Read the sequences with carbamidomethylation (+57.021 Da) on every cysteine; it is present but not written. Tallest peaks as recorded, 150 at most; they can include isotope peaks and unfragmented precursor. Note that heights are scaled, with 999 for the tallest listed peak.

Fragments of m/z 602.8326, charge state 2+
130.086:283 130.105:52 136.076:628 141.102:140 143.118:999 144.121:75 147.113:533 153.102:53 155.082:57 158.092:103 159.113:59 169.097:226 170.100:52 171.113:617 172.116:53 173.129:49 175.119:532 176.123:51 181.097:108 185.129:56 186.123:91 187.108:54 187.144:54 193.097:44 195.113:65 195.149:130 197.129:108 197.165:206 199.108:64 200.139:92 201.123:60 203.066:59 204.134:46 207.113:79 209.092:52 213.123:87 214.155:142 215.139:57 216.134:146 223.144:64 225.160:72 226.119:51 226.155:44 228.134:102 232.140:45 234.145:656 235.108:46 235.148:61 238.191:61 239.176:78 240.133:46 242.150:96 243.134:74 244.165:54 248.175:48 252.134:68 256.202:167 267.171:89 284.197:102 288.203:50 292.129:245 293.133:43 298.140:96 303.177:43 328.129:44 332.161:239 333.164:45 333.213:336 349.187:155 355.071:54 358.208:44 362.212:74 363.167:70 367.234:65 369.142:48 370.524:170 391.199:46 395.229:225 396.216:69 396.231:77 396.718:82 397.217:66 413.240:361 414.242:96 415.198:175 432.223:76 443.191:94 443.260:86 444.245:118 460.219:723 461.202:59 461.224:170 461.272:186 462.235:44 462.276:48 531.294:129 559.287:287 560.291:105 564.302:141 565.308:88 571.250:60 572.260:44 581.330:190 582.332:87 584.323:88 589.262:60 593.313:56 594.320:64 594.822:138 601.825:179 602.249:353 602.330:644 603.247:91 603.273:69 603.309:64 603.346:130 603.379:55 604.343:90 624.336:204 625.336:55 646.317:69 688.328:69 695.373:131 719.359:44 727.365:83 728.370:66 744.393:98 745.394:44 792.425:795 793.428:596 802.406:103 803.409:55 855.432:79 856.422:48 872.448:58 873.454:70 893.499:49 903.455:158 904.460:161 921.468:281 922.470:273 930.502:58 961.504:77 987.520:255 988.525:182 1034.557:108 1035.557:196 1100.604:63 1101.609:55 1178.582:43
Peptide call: [+42.0106]-KLEPAYQVSK
Confidence in the match: high
PTMs: acetylation on the N-terminus
Elemental formula: C55H89N13O17
Calculated mass: 1203.6499 Da
Precursor error: +0.6 ppm
Bond coverage: 9 of 9
Observed mass: 1203.651 Da
Residues the ladder does not order: none
Fragment annotation: 147.113 = y(1), 234.145 = y(2), 333.213 = y(3), 461.272 = y(4), 624.336 = y(5), 695.373 = y(6), 792.425 = y(7), 396.718 = y(7)++, 921.468 = y(8), 1034.557 = y(9), 171.113 = b(1), 284.197 = b(2), 413.240 = b(3), 581.330 = b(5), 744.393 = b(6), 872.448 = b(7), 130.086 = y(1)-NH3, 216.134 = y(2)-H2O, 443.260 = y(4)-H2O, 444.245 = y(4)-NH3, 903.455 = y(8)-H2O, 267.171 = b(2)-NH3, 395.229 = b(3)-H2O, 396.216 = b(3)-NH3, 564.302 = b(5)-NH3, 727.365 = b(6)-NH3, 855.432 = b(7)-NH3, 143.118 = a(1), 256.202 = a(2), 594.320 = precursor-NH3++, 141.102 = internal PA-CO, 159.113 = internal VS-CO, 169.097 = internal PA, 187.108 = internal VS, 200.139 = internal QV-CO, 207.113 = internal AY-CO, 215.139 = internal LE-CO, 228.134 = internal QV, 235.108 = internal AY, 243.134 = internal LE, 292.129 = internal YQ, 298.140 = internal EPA, 332.161 = internal PAY, 363.167 = internal AYQ, 391.199 = internal YQV, 460.219 = internal PAYQ, 461.202 = internal EPAY, 462.235 = internal AYQV, 559.287 = internal PAYQV, 646.317 = internal PAYQVS, 136.076 = imm(Y), 144.121 = a(1) M+1, 170.100 = internal PA M+1, 172.116 = b(1) M+1, 235.148 = y(2) M+1, 293.133 = internal YQ M+1, 333.164 = internal PAY M+1, 396.231 = b(3)-H2O M+1, 397.217 = y(7)++ M+1, 414.242 = b(3) M+1, 461.224 = internal PAYQ M+1, 462.276 = y(4) M+1, 560.291 = internal PAYQV M+1, 565.308 = b(5)-NH3 M+1, 582.332 = b(5) M+1, 625.336 = y(5) M+1, 728.370 = b(6)-NH3 M+1, 745.394 = b(6) M+1, 793.428 = y(7) M+1, 904.460 = y(8)-H2O M+1, 922.470 = y(8) M+1

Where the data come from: The sample is from Homo sapiens. Sample details: clinical group: histologically normal; time: fetal; material: heart; extract: SDS-PAGE gel protein fractionation; method: gel fractionation, LTQ Orbitrap Velos; fraction: 07. The protein sample was treated with trypsin for digestion. Fragmentation: HCD.